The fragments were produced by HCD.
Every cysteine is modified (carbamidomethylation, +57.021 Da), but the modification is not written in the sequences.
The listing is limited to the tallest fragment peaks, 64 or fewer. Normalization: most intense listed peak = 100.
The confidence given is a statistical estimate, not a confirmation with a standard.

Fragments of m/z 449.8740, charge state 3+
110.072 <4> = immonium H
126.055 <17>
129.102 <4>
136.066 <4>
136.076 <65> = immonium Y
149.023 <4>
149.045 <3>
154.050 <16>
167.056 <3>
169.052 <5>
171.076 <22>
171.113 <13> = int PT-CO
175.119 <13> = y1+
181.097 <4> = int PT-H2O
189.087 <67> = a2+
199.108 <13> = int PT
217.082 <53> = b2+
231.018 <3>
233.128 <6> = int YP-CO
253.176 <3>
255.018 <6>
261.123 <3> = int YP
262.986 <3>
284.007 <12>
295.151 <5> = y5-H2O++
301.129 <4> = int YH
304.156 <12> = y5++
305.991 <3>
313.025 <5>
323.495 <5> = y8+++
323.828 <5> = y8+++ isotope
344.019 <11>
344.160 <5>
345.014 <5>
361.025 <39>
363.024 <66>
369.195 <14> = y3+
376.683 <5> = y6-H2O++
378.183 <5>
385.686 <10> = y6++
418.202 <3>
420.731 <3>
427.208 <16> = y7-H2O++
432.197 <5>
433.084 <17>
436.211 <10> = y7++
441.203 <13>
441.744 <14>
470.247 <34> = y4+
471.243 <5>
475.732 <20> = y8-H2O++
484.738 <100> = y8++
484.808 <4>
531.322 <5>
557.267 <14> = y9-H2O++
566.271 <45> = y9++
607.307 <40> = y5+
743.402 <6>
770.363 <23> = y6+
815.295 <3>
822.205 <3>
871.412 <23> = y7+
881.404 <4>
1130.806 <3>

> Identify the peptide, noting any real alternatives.
SEYPTYHTHGR
Reliability: 0.99